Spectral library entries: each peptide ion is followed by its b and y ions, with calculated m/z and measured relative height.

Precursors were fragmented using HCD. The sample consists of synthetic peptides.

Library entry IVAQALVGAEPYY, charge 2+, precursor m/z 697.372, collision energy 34
```
182.081  41 y1
213.160  28 b2
284.197  25 b3
345.145  52 y2
412.255  19 b4
442.197  100 y3
483.293  44 b5
571.240  2 y4
596.377  23 b6
695.445  14 b7
752.466  8 b8
823.504  8 b9
952.546  6 b10
```

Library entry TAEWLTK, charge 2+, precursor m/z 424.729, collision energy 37
```
147.113  39 y1
173.092  62 b2
248.160  100 y2
302.135  8 b3
361.245  44 y3
488.214  2 b4
547.324  27 y4
601.298  2 b5
676.366  19 y5
747.404  14 y6
```

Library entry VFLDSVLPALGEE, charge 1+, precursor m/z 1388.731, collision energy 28
```
148.060  1 y1
247.144  2 b2
360.228  3 b3
447.209  6 y4
562.287  4 b5
615.298  100 y6
661.356  13 b6
728.383  23 y7
774.440  11 b7
827.451  2 y8
942.529  7 b9
1029.510  3 y10
1055.614  6 b10
1142.594  5 y11
```

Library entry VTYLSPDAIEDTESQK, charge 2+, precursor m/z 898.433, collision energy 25
```
147.113  1 y1
201.123  6 b2
275.171  1 y2
362.203  4 y3
364.187  27 b3
475.227  1 y8++
477.271  15 b4
491.246  2 y4
564.303  16 b5
592.294  4 y5
616.786  15 y11++
660.302  13 y12++
661.356  1 b6
707.321  5 y6
716.844  3 y13++
776.383  1 b7
798.375  14 y14++
836.363  12 y7
847.420  2 b8
848.899  3 y15++
949.447  7 y8
960.504  2 b9
1020.484  5 y9
1089.546  1 b10
1135.511  4 y10
1204.573  1 b11
1232.564  100 y11
1305.621  1 b12
1319.596  56 y12
1432.680  12 y13
1434.663  1 b13
1521.696  1 b14
1595.744  3 y14
1649.754  1 b15
1696.791  1 y15
```

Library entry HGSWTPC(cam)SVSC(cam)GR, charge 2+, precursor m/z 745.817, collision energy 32
```
175.119  17 y1
195.088  73 b2
282.120  21 b3
468.199  5 b4
479.203  5 y4
569.247  14 b5
922.387  100 y8
1023.435  33 y9
1209.514  24 y10
1296.546  37 y11
1353.567  45 y12
```

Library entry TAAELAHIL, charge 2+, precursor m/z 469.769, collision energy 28
```
132.102  3 y1
173.092  100 b2
244.129  17 b3
245.186  4 y2
283.687  1 y5++
347.680  5 b7++
373.172  7 b4
382.245  27 y3
383.727  4 y7++
404.222  1 b8++
419.245  2 y8++
453.282  19 y4
486.256  2 b5
557.293  1 b6
566.366  27 y5
694.352  5 b7
695.409  24 y6
766.446  77 y7
807.436  1 b8
837.483  10 y8
```

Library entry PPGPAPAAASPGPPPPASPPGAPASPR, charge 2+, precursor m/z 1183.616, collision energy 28
```
195.113  6 b2
272.172  9 y2
349.187  5 b4
359.204  7 y3
420.224  32 b5
517.277  6 b6
527.294  22 y5
588.314  10 b7
598.331  5 y6
659.351  14 b8
698.373  8 y15++
730.388  21 b9
752.405  6 y8
775.410  13 y17++
817.420  46 b10
849.458  52 y9
914.473  7 b11
936.490  9 y10
971.495  19 b12
974.008  18 y22++
1068.547  7 b13
1086.563  100 y25++
1135.090  74 y26++
1165.600  8 b14
1201.632  13 y13
1298.685  16 y14
1395.738  26 y15
1430.743  9 b17
1452.759  16 y16
1517.775  17 b18
1549.812  62 y17
1636.844  21 y18
1707.881  8 y19
1947.008  6 y22
```

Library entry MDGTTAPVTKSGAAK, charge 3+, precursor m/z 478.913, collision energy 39
```
145.097  14 y3++
147.113  63 y1
218.150  14 y2
247.075  27 b2
289.187  5 y3
304.096  7 b3
346.208  11 y4
429.756  56 y9++
433.241  49 y5
465.274  4 y10++
545.266  4 b11++
561.336  18 y6
662.383  57 y7
761.452  24 y8
858.504  100 y9
929.541  11 y10
```